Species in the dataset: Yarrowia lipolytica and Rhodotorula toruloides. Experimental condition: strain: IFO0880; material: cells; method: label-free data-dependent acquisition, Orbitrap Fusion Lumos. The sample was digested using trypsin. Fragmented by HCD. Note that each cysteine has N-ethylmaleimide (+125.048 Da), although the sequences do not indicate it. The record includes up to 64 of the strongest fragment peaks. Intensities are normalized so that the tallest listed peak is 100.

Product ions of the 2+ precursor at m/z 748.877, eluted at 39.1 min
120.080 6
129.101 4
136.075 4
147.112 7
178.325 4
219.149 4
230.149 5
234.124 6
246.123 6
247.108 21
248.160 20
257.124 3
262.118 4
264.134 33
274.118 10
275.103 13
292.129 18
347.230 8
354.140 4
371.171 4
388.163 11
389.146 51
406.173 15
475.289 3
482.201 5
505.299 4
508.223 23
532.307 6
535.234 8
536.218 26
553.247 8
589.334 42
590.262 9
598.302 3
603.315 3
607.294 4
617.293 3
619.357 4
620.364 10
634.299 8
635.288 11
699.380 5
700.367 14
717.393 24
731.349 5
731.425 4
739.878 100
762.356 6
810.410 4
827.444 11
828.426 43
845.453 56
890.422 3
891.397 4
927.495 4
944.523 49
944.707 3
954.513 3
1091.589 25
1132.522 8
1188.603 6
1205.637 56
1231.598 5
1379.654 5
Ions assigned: 147.11 -> y_1, 248.16 -> y_2, 347.23 -> y_3, 475.29 -> y_4, 532.31 -> y_5, 589.33 -> y_6, 717.39 -> y_7, 845.45 -> y_8, 944.52 -> y_9, 1091.59 -> y_10, 1205.64 -> y_11, 603.32 -> y_11^2+, 292.13 -> b_2, 406.17 -> b_3, 553.25 -> b_4, 129.10 -> y_1-18, 230.15 -> y_2-18, 699.38 -> y_7-18, 700.37 -> y_7-17, 827.44 -> y_8-18, 828.43 -> y_8-17, 927.50 -> y_9-17, 1188.60 -> y_11-17, 274.12 -> b_2-18, 275.10 -> b_2-17, 388.16 -> b_3-18, 389.15 -> b_3-17, 535.23 -> b_4-18, 536.22 -> b_4-17, 634.30 -> b_5-18, 635.29 -> b_5-17, 762.36 -> b_6-18, 890.42 -> b_7-18, 891.40 -> b_7-17, 1132.52 -> b_10-18, 1231.60 -> b_11-18, 264.13 -> a_2, 739.88 -> precursor-18^2+, 234.12 -> int(NF-28), 257.12 -> int(QQ), 262.12 -> int(NF), 371.17 -> int(QQGG), 120.08 -> Imm-F, 136.08 -> Imm-Y
Candidate peptides:
1. QYNFVQQGGQVTK [confident]
Molecular formula: C66H101N19O21; Theoretical neutral mass: 1495.7419 Da; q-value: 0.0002